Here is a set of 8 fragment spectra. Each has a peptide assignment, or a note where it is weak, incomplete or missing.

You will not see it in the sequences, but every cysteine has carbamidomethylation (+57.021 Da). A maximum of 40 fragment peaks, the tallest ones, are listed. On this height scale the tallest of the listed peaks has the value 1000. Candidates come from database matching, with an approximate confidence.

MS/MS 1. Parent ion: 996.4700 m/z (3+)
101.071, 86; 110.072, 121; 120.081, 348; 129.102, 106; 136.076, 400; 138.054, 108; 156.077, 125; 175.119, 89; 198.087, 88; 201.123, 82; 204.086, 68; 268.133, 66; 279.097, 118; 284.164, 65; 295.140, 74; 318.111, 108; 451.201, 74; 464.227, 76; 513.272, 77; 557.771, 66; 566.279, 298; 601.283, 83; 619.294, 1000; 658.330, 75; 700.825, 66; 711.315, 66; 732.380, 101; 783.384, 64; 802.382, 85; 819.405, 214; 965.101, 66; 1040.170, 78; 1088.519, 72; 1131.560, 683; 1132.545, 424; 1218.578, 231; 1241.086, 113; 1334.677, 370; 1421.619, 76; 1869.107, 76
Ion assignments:
| m/z | ion |
|---|---|
| 156.077 | y1 +H |
| 451.201 | y4 +SHA |
| 619.294 | y6 +PA |
| 732.380 | y7 +L |
| 819.405 | y8 +S |
| 1131.560 | y11 +PSQ |
| 566.279 | y11^2 |
| 1218.578 | y12 +S |
| 783.384 | y15^2 +LSF |
| 279.097 | b2 +YD |
| 1421.619 | b12 |
| 711.315 | b12^2 |
| 601.283 | y6-H2O |
| 557.771 | y11-NH3^2 |
| 802.382 | b14-H2O^2 |
| 201.123 | int(LS) |
| 464.227 | int(PASHA) |
| 101.071 | Imm-Q |
| 110.072 | Imm-H |
| 120.081 | Imm-F |
| 136.076 | Imm-Y |
Interpretation: YDVENCLANKVDLSFSPSQSLPASHAH at M+1 [0.50]; else YDVEN[Deamidated]CLANKVDLSFSPSQSLPASHAH [0.20]; else YDVENCLAN[Deamidated]KVDLSFSPSQSLPASHAH [0.20]
Protein: Alpha-2-macroglobulin (A2M, P01023)

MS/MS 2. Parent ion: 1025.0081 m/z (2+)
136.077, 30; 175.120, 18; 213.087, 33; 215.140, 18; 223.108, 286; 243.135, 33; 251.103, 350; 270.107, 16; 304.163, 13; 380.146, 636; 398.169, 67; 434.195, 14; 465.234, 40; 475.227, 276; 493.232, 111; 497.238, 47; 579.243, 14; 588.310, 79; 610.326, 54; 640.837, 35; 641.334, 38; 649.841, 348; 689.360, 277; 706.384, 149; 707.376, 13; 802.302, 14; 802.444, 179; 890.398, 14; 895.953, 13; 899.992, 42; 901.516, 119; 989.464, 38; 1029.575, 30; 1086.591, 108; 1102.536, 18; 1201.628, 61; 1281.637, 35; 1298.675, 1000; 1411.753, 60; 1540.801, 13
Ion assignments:
| m/z | ion |
|---|---|
| 175.120 | y1 +R |
| 304.163 | y2 +E |
| 475.227 | y4 +GN |
| 588.310 | y5 +I |
| 689.360 | y6 +T |
| 802.444 | y7 +I |
| 901.516 | y8 +V |
| 1029.575 | y9 +Q |
| 1086.591 | y10 +G |
| 1201.628 | y11 +D |
| 1298.675 | y12 +P |
| 649.841 | y12^2 |
| 1411.753 | y13 +L |
| 706.384 | y13^2 |
| 1540.801 | y14 +E |
| 895.953 | y16^2 +SY |
| 1281.637 | y12-NH3 |
| 640.837 | y12-H2O^2 |
| 641.334 | y12-NH3^2 |
| 213.087 | int(PD) |
| 215.140 | int(IT) |
| 223.108 | int(SY-CO) |
| 243.135 | int(EL) |
| 251.103 | int(SY) |
| 270.107 | int(PDG) |
| 380.146 | int(SYE) |
| 398.169 | int(PDGQ) |
| 493.232 | int(SYEL) |
| 497.238 | int(PDGQV) |
| 610.326 | int(PDGQVI) |
| 136.077 | Imm-Y |
Interpretation: EKSYELPDGQVITIGNER at M+1 [0.90]
Cleavages seen: 14 of 17 | Residues the ladder does not order: E1-K2, S3-Y4, G15-N16

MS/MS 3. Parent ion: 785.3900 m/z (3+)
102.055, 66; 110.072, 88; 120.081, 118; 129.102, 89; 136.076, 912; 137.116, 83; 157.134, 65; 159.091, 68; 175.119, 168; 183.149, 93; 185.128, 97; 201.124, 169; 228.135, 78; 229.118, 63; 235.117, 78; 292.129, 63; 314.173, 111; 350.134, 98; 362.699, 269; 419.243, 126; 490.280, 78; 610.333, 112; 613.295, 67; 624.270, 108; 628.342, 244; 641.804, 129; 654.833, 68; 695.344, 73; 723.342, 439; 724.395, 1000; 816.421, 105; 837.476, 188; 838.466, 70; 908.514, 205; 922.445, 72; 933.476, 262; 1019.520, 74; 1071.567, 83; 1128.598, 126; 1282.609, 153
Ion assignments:
| m/z | ion |
|---|---|
| 175.119 | y1 +R |
| 419.243 | y3 +IM |
| 490.280 | y4 +A |
| 314.173 | y5^2 +H |
| 724.395 | y6 +P |
| 362.699 | y6^2 |
| 837.476 | y7 +L |
| 908.514 | y8 +A |
| 1071.567 | y9 +Y |
| 1128.598 | y10 +G |
| 624.270 | b6 |
| 723.342 | b7 +V |
| 933.476 | b9 +PI |
| 613.295 | b11^2 +YE |
| 1282.609 | b12 +G |
| 641.804 | b12^2 |
| 695.344 | a7 |
| 157.134 | int(AL-CO) |
| 185.128 | int(AL) |
| 201.124 | int(VT) |
| 235.117 | int(PH) |
| 292.129 | int(GYA) |
| 350.134 | int(YEG) |
| 102.055 | Imm-E |
| 110.072 | Imm-H |
| 136.076 | Imm-Y |
Interpretation: DGVTHNVPIYEGYALPHAIMR at M+1 [0.90]
Cleavages seen: 12 of 20 | Residues the ladder does not order: D1-N6, P8-I9, Y10-E11, I19-M20

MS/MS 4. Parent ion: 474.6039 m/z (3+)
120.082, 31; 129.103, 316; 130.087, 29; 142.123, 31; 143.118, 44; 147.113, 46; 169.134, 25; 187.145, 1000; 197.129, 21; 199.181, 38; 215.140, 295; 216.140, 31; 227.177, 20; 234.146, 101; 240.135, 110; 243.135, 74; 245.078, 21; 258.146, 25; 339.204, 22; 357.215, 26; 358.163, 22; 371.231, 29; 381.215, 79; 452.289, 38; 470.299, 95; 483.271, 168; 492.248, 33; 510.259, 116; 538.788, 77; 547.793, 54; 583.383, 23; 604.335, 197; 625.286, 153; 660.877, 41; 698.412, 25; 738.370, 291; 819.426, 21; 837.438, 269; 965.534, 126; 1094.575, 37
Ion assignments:
| m/z | ion |
|---|---|
| 147.113 | y1 +K |
| 234.146 | y2 +S |
| 381.215 | y3 +F |
| 510.259 | y4 +E |
| 625.286 | y5 +D |
| 738.370 | y6 +L |
| 837.438 | y7 +V |
| 965.534 | y8 +K |
| 483.271 | y8^2 |
| 1094.575 | y9 +E |
| 547.793 | y9^2 |
| 604.335 | y10^2 +L |
| 660.877 | y11^2 +L |
| 215.140 | b2 +TL |
| 129.103 | y1-H2O |
| 130.087 | y1-NH3 |
| 492.248 | y4-H2O |
| 819.426 | y7-H2O |
| 538.788 | y9-H2O^2 |
| 197.129 | b2-H2O |
| 187.145 | a2 |
| 199.181 | int(LL-CO) |
| 227.177 | int(LL) |
| 240.135 | int(EK-H2O) |
| 243.135 | int(LE) |
| 245.078 | int(DE) |
| 258.146 | int(EK) |
| 339.204 | int(EKV-H2O) |
| 357.215 | int(EKV) |
| 358.163 | int(LDE) |
| 371.231 | int(LEK) |
| 470.299 | int(LEKV) |
| 120.082 | Imm-F |
Interpretation: TLLEKVLDEFSK [0.99]
Cleavages seen: 11 of 11 | Protein: Synaptobrevin homolog YKT6 (YKT6, O15498) | Residues the ladder does not order: none

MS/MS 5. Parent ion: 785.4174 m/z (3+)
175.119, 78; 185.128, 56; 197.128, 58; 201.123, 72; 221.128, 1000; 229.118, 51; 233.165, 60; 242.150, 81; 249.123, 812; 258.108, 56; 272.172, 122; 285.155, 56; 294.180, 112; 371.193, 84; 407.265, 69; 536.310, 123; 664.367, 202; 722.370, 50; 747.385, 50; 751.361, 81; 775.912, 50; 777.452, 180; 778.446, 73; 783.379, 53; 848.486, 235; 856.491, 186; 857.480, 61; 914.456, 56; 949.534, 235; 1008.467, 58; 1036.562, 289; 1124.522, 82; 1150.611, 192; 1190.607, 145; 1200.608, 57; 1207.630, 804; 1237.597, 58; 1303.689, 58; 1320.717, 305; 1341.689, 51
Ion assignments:
| m/z | ion |
|---|---|
| 294.180 | y2 +FK |
| 407.265 | y3 +L |
| 536.310 | y4 +E |
| 664.367 | y5 +Q |
| 777.452 | y6 +I |
| 848.486 | y7 +A |
| 949.534 | y8 +T |
| 1036.562 | y9 +S |
| 1150.611 | y10 +N |
| 1207.630 | y11 +G |
| 1320.717 | y12 +I |
| 1190.607 | y11-NH3 |
| 1303.689 | y12-NH3 |
| 775.912 | y14-H2O^2 |
| 185.128 | int(AI) |
| 221.128 | int(TF-CO) |
| 242.150 | int(IQ) |
| 249.123 | int(TF) |
| 258.108 | int(QE) |
| 285.155 | int(IGN) |
| 371.193 | int(IQE) |
Interpretation: [Acetyl]-RGLKMSATFIGNSTAIQELFK [0.98]
Cleavages seen: 11 of 20 | Residues the ladder does not order: R1-F9, F20-K21

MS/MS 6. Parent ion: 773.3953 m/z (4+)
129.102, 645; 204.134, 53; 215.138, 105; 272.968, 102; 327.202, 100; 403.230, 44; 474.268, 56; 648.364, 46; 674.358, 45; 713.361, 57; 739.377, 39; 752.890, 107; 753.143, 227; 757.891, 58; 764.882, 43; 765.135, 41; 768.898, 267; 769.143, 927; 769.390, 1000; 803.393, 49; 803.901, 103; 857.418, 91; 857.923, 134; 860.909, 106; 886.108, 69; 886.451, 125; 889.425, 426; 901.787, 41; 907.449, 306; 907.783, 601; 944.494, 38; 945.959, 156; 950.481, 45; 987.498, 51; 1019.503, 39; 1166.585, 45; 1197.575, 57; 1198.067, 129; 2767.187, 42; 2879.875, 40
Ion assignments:
| m/z | ion |
|---|---|
| 674.358 | y13^2 |
| 803.393 | y15^2 +EE |
| 860.909 | y16^2 +D |
| 889.425 | y17^2 +G |
| 945.959 | y18^2 +L |
| 1019.503 | y19^2 +F |
| 1197.575 | y22^2 +PMQ |
| 907.449 | y25^3 +PTK |
| 857.418 | y17-CH4SO^2 |
| 987.498 | y19-CH4SO^2 |
| 648.364 | b11-H2O^2 |
| 215.138 | a2 |
| 768.898 | p-H2O^4 |
| 769.143 | p-NH3^4 |
| 327.202 | int(KPT) |
| 769.390 | p-NH3^4 13C |
| 857.923 | y17-CH4SO^2 13C |
| 907.783 | y25^3 13C |
| 1198.067 | y22^2 13C |
Interpretation: ELKPTKPMQFLGDEETVRKAM[Oxidation]EAVAAQG [0.90]
Cleavages seen: 8 of 27 | Protein: Phosphoglycerate mutase 2 (PGAM2, P15259) | Residues the ladder does not order: E1-K3, P4-K6, P7-Q9, T16-G28

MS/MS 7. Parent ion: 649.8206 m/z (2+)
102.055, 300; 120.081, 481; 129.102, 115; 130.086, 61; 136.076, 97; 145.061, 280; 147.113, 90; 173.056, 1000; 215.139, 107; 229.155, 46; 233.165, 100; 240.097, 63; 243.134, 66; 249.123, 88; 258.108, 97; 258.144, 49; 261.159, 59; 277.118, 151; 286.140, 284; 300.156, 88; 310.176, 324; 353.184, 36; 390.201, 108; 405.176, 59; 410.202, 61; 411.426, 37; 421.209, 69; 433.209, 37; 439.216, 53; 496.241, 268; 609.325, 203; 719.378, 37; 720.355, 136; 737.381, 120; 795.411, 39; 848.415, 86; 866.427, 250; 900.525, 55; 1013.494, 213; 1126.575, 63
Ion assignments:
| m/z | ion |
|---|---|
| 147.113 | y1 +K |
| 310.176 | y2 +Y |
| 439.216 | y3 +E |
| 496.241 | y4 +G |
| 609.325 | y5 +L |
| 737.381 | y6 +Q |
| 866.427 | y7 +E |
| 1013.494 | y8 +F |
| 1126.575 | y9 +L |
| 173.056 | b1 +[Carbamyl]-E |
| 286.140 | b2 +L |
| 433.209 | b3 +F |
| 129.102 | y1-H2O |
| 130.086 | y1-NH3 |
| 421.209 | y3-H2O |
| 719.378 | y6-H2O |
| 720.355 | y6-NH3 |
| 848.415 | y7-H2O |
| 145.061 | a1 |
| 258.144 | a2 |
| 233.165 | int(LF-CO) |
| 240.097 | int(EQ-H2O) |
| 249.123 | int(FE-CO) |
| 258.108 | int(EQ) |
| 261.159 | int(LF) |
| 277.118 | int(FE) |
| 300.156 | int(LGE) |
| 390.201 | int(LFE) |
| 405.176 | int(FEQ) |
| 102.055 | Imm-E |
| 120.081 | Imm-F |
| 136.076 | Imm-Y |
Interpretation: [Carbamyl]-ELFEQLGEYK [0.99]
Cleavages seen: 9 of 9 | Protein: Albumin (ALB, P02768) | Residues the ladder does not order: none

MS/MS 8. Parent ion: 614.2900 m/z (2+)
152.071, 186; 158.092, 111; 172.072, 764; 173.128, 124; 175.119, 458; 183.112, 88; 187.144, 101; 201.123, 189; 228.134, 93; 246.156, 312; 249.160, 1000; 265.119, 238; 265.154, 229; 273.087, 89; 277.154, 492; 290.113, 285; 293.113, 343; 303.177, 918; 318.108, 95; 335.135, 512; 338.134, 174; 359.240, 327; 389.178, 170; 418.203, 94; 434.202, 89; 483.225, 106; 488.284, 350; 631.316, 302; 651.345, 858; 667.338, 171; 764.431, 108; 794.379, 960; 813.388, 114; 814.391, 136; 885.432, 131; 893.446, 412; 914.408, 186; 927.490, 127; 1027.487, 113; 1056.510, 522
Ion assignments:
| m/z | ion |
|---|---|
| 175.119 | y1 +R |
| 303.177 | y2 +Q |
| 418.203 | y3 +D |
| 631.316 | y5 +NV |
| 794.379 | y6 +Y |
| 893.446 | y7 +V |
| 1056.510 | y8 +Y |
| 172.072 | b1 +[Carbamyl]-Q |
| 335.135 | b2 +Y |
| 434.202 | b3 +V |
| 158.092 | y1-NH3 |
| 389.178 | y6-NH3^2 |
| 318.108 | b2-NH3 |
Interpretation: [Carbamyl]-QYVYNVDQR [0.99]
Cleavages seen: 7 of 8 | Protein: Thrombospondin-1 (THBS1, P07996) | Residues the ladder does not order: N5-V6

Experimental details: Material from Homo sapiens was analysed. Precursors were fragmented using HCD.